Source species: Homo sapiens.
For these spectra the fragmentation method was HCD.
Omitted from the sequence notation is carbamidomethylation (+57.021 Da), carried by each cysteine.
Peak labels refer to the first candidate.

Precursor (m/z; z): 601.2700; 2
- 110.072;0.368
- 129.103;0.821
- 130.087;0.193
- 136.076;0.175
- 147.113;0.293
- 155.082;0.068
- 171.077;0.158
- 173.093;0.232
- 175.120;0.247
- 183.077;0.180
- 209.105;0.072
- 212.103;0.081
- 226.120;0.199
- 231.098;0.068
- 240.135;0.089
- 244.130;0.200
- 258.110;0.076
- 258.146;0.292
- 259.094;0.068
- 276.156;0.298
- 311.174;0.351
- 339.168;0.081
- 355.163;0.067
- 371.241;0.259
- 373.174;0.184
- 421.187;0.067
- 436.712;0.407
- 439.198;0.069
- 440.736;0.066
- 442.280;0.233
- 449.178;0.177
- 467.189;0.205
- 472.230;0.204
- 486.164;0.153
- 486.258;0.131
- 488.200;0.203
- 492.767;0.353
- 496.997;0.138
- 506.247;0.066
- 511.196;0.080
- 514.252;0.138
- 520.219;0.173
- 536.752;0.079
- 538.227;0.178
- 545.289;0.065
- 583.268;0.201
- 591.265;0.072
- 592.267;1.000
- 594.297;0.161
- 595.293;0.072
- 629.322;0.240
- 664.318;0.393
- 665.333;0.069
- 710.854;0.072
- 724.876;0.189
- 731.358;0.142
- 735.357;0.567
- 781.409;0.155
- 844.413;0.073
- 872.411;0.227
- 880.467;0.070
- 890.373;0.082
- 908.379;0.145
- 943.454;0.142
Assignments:
147.113,y1 +K
276.156,y2 +E
506.247,y4 +TE
664.318,y6 +AS
735.357,y7 +A
872.411,y8 +H
436.712,y8++
943.454,y9 +A
472.230,y9++
536.752,y10++ +E
259.094,b2 +EE
467.189,b4 +AH
538.227,b5 +A
129.103,y1-H2O
130.087,y1-NH3
258.146,y2-H2O
449.178,b4-H2O
520.219,b5-H2O
908.379,b9-H2O
231.098,a2
439.198,a4
592.267,p-H2O++
209.105,int. AH
110.072,H immonium
Proposed sequence: EEAHAASTEEK
Est. probability: 0.99
Mods: none
Calculated mass: 1200.5259 Da
Error: -0.3 ppm
Observed mass: 1200.525 Da